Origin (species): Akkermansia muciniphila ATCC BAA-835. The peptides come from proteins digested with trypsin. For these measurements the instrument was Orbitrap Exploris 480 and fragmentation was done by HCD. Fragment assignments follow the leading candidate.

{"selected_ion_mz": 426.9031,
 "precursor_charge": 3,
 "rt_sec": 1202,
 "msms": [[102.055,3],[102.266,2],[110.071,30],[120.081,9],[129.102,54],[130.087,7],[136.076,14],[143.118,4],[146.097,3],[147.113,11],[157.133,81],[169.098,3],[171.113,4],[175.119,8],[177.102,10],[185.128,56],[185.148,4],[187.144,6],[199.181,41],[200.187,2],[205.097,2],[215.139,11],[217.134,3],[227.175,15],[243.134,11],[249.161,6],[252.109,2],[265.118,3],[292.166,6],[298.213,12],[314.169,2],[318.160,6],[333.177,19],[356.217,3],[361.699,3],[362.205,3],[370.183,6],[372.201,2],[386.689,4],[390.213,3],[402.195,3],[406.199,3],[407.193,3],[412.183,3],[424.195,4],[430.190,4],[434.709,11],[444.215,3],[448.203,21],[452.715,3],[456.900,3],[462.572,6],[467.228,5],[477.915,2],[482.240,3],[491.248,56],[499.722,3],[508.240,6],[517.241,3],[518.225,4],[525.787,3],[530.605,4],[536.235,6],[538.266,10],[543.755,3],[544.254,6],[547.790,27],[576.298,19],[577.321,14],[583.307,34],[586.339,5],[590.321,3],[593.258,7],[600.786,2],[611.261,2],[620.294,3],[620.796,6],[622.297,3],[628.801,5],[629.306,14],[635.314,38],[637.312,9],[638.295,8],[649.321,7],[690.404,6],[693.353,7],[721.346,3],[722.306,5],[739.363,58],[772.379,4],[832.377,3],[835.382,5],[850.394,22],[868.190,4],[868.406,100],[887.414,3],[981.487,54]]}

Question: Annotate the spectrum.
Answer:
147.11,y1 +K
333.18,y3 +GE
448.20,y4 +D
576.30,y5 +K
739.36,y6 +Y
370.18,y6^2+
868.41,y7 +E
434.71,y7^2+
981.49,y8 +I
491.25,y8^2+
547.79,y9^2+ +L
583.31,y10^2+ +A
185.13,b2 +IA
298.21,b3 +L
129.10,y1-H2O
130.09,y1-NH3
430.19,y4-H2O
721.35,y6-H2O
850.39,y7-H2O
482.24,y8-H2O^2+
157.13,a2
199.18,internal LI-CO
215.14,internal IE-CO
227.18,internal LI
243.13,internal IE
292.17,internal YK
356.22,internal LIE
406.20,internal IEY
407.19,internal YKD
536.24,internal EYKD
102.06,Imm-E
136.08,Imm-Y

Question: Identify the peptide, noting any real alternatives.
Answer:
  IALIEYKDGEK (almost certain)

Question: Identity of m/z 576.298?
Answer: m/z 576.298, ion y5, the last 5 residues (KDGEK), charge 1+.

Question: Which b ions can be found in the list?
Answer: b2 and b3.

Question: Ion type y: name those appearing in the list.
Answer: y1, y3, y4, y5, y6, y7, y8, y9 and y10.

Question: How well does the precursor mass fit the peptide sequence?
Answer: The calculated m/z equals 426.9028; accordingly, the error equals +0.6 ppm.